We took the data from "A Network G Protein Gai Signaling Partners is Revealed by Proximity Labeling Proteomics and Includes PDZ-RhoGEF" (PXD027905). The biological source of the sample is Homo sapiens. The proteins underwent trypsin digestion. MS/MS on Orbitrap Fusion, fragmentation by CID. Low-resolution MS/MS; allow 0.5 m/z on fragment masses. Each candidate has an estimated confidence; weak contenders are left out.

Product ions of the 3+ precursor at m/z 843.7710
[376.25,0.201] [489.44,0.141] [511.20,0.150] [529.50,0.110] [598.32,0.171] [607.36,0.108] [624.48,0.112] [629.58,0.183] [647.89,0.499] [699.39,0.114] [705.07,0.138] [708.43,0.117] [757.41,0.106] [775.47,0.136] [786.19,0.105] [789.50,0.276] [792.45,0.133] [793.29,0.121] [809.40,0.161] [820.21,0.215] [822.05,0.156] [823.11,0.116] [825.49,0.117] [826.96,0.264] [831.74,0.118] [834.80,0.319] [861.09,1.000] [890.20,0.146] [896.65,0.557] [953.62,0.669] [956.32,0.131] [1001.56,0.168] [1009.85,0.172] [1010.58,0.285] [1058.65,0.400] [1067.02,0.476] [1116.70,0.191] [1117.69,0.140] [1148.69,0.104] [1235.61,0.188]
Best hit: APEVNLNAPDVDVHGPDWNLK[TMT6plex] (confidence 99%)
From protein: Neuroblast differentiation-associated protein AHNAK (AHNAK, Q09666)
Residues: 3453-3473
Taxon: Homo sapiens
Peaks accounted for: [(376.25, "y1"), (489.44, "y2"), (789.50, "y4"), (1001.56, "y6"), (1058.65, "y7"), (647.89, "y9^2+"), (861.09, "y13^2+"), (896.65, "y14^2+"), (953.62, "y15^2+"), (1067.02, "y17^2+"), (1116.70, "y18^2+"), (820.21, "y20^3+"), (624.48, "b6"), (809.40, "b8"), (1235.61, "b12"), (607.36, "b6-NH3"), (792.45, "b8-NH3"), (511.20, "b5 or b10^2+"), (598.32, "y8^2+ or y14^3+")]